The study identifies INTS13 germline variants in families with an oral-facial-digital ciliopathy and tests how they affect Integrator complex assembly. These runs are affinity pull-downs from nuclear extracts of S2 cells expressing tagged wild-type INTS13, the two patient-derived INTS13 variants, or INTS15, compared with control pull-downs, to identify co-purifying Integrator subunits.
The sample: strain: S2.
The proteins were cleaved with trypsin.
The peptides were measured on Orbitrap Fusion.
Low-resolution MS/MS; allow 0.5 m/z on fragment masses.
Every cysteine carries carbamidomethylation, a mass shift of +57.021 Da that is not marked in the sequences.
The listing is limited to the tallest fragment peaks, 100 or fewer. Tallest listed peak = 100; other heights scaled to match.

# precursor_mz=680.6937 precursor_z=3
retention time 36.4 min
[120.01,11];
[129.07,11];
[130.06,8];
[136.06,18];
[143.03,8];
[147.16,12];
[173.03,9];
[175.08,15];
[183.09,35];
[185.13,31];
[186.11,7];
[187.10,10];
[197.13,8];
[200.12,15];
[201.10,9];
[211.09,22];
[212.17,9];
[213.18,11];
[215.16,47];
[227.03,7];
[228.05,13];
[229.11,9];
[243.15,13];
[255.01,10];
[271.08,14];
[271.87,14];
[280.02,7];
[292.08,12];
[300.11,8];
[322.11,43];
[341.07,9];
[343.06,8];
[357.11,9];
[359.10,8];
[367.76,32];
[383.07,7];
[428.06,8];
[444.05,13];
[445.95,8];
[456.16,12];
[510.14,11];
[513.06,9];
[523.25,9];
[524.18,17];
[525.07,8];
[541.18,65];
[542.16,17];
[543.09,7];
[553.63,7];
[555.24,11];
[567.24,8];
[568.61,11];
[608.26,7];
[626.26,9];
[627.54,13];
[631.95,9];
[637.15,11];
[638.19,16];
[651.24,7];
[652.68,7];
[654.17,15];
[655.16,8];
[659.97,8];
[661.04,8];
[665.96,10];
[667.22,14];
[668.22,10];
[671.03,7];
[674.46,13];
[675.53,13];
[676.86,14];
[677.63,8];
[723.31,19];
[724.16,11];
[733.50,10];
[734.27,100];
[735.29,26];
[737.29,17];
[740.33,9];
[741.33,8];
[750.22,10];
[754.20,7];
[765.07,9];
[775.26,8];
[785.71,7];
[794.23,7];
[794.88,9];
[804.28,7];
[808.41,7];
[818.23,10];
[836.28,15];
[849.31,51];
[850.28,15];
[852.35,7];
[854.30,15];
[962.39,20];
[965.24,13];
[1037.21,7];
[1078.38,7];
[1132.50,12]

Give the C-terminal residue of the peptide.
Arginine, R.

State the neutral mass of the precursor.
2039.059 Da, the result of (m/z minus 1.00728) times 3.

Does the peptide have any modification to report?
Nope.

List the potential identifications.
EIPLPSDGVGLIDPISDFR
Certainty: 99%

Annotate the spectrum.
mz,ion
120.01,imm. F
175.08,y(1)+
215.16,a(2)+
243.15,b(2)+
322.11,y(2)+
367.76,y(6)++
524.18,y(4)+
567.24,y(10)++
637.15,y(5)+ or b(6)+
734.27,y(6)+
735.29,y(6)+ M+1
849.31,y(7)+
850.28,y(7)+ M+1
962.39,y(8)+
1078.38,b(11)+
1132.50,y(10)+